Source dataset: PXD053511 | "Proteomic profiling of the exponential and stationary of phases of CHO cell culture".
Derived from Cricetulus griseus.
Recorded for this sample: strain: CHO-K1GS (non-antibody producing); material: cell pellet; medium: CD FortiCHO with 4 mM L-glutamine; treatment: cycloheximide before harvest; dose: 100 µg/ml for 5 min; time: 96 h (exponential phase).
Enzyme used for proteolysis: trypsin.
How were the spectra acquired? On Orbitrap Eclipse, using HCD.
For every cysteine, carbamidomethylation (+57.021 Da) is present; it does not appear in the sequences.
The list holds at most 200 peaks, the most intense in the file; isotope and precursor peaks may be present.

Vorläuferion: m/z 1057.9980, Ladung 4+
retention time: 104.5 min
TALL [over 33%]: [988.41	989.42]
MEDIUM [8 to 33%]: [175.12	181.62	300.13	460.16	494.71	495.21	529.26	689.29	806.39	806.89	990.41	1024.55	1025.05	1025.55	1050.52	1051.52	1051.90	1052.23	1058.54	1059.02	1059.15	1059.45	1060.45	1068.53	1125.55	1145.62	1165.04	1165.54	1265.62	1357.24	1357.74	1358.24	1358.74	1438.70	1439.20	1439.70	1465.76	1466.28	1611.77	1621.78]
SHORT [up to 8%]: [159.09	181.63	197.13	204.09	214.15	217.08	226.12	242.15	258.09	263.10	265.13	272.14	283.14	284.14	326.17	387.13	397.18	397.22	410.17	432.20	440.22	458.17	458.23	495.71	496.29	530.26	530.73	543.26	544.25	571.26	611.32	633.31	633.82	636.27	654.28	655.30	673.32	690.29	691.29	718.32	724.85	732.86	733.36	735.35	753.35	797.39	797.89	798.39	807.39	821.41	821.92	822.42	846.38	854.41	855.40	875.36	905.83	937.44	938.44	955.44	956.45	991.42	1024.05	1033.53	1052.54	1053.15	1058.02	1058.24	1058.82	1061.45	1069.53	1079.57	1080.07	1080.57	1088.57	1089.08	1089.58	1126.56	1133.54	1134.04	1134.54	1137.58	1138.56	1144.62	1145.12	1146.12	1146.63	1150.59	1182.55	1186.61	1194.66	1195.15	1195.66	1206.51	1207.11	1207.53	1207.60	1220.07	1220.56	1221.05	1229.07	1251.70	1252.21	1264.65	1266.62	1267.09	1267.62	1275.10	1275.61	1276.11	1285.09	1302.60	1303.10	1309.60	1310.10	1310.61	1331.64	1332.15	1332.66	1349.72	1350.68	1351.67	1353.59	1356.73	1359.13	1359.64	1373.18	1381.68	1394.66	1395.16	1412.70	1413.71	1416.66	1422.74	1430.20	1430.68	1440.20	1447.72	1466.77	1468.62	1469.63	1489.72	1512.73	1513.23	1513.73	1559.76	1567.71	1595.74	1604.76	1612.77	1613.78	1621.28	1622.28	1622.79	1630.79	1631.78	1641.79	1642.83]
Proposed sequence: ESVNSHVTTLGPQNFPANDKEPWLVDFFAP[Oxidation]WCPPCR
Posterior probability: 0.90
Close rivals: none close
Molecular formula: C191H274N50O56S2; Precursor mass error: +1.4 ppm; Matched intensity: 49%; Bond coverage: 22 of 35
Identified fragments: 159.09 -> Imm-W, 175.12 -> y(1), 217.08 -> b(2), 226.12 -> internal-PQ, 258.09 -> internal-CP, 263.10 -> internal-DF, 265.13 -> y(4)(2+), 272.14 -> internal-P[Oxidation]W-CO, 283.14 -> internal-GPQ, 284.14 -> internal-PW, 300.13 -> internal-P[Oxidation]W, 397.18 -> internal-GPQN, 397.22 -> internal-PWL, 410.17 -> internal-DFF, 432.20 -> y(3), 460.16 -> internal-P[Oxidation]WC, 494.71 -> y(7)(2+), 495.21 -> y(7)(2+) isotope, 495.71 -> y(7)(2+) 2nd isotope, 496.29 -> internal-PWLV, 529.26 -> y(4), 530.26 -> y(4) isotope, 611.32 -> internal-PWLVD, 636.27 -> b(6)-H2O, 654.28 -> b(6), 689.29 -> y(5), 690.29 -> y(5) isotope, 691.29 -> y(5) 2nd isotope, 732.86 -> b(14)(2+), 733.36 -> b(14)(2+) isotope, 735.35 -> b(7)-H2O, 753.35 -> b(7), 797.39 -> b(15)-H2O(2+), 797.89 -> b(15)-NH3(2+), 798.39 -> b(15)-NH3(2+) isotope, 806.39 -> b(15)(2+), 806.89 -> b(15)(2+) isotope, 807.39 -> b(15)(2+) 2nd isotope, 854.41 -> b(8), 855.40 -> b(8) isotope, 875.36 -> y(6), 937.44 -> b(9)-H2O, 955.44 -> b(9), 956.45 -> b(9) isotope, 988.41 -> y(7), 989.42 -> y(7) isotope, 990.41 -> y(7) 2nd isotope, 991.42 -> y(7) 3rd isotope, 1050.52 -> b(10)-H2O, 1051.52 -> b(10)-H2O isotope, 1068.53 -> b(10), 1069.53 -> b(10) isotope, 1125.55 -> b(11), 1126.56 -> b(11) isotope, 1133.54 -> b(21)(2+), 1134.04 -> b(21)(2+) isotope, 1134.54 -> b(21)(2+) 2nd isotope, 1206.51 -> y(9), 1275.10 -> b(23)(2+), 1275.61 -> b(23)(2+) isotope, 1276.11 -> b(23)(2+) 2nd isotope, 1309.60 -> y(21)(2+), 1310.10 -> y(21)(2+) isotope, 1310.61 -> y(21)(2+) 2nd isotope, 1331.64 -> b(24)(2+), 1350.68 -> b(13), 1351.67 -> b(13) isotope, 1353.59 -> y(10), 1430.20 -> b(26)-NH3(2+), 1438.70 -> b(26)(2+), 1439.20 -> b(26)(2+) isotope, 1439.70 -> b(26)(2+) 2nd isotope, 1440.20 -> b(26)(2+) 3rd isotope, 1468.62 -> y(11), 1469.63 -> y(11) isotope, 1611.77 -> b(15), 1612.77 -> b(15) isotope, 1613.78 -> b(15) 2nd isotope, 1621.28 -> b(29)(2+)